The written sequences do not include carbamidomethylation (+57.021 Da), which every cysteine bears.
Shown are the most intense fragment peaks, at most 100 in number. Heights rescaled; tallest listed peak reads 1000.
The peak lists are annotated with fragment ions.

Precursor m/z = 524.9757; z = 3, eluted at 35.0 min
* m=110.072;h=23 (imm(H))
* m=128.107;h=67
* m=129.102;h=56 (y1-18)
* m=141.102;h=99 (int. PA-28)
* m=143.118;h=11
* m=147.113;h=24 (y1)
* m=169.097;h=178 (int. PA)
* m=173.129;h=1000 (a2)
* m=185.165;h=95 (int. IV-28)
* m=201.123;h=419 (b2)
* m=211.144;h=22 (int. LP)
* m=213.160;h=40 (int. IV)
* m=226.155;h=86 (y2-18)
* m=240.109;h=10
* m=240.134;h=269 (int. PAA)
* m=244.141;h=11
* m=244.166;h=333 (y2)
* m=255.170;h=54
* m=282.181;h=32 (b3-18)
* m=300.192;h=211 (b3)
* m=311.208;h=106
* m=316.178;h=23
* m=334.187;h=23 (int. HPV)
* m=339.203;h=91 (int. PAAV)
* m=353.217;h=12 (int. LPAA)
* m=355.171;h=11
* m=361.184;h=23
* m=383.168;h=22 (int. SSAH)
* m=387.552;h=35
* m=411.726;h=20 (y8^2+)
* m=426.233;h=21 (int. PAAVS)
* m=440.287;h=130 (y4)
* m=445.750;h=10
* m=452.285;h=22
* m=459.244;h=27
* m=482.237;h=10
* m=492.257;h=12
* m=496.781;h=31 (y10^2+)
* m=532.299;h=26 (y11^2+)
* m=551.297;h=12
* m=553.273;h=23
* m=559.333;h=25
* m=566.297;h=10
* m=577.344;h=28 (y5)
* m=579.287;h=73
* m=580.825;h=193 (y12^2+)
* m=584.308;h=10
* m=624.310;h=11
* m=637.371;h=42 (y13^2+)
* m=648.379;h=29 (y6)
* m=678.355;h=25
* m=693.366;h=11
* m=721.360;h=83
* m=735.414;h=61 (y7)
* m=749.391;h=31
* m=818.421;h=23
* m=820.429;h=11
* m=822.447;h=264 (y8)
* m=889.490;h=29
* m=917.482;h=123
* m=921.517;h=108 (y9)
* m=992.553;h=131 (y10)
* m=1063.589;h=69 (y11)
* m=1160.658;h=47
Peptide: SIVLPAAVSSAHPVPK (high)
Modifications: none | Chemical formula: C72H121N19O20 | Calculated mass: 1571.9035 Da | Intensity explained: 81% | From protein: Methionine aminopeptidase 1D, mitochondrial (METAP1D, Q6UB28) | Species: Homo sapiens | Precursor neutral mass: 1571.905 Da

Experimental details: Derived from Homo sapiens. Tandem mass spectra were obtained by HCD.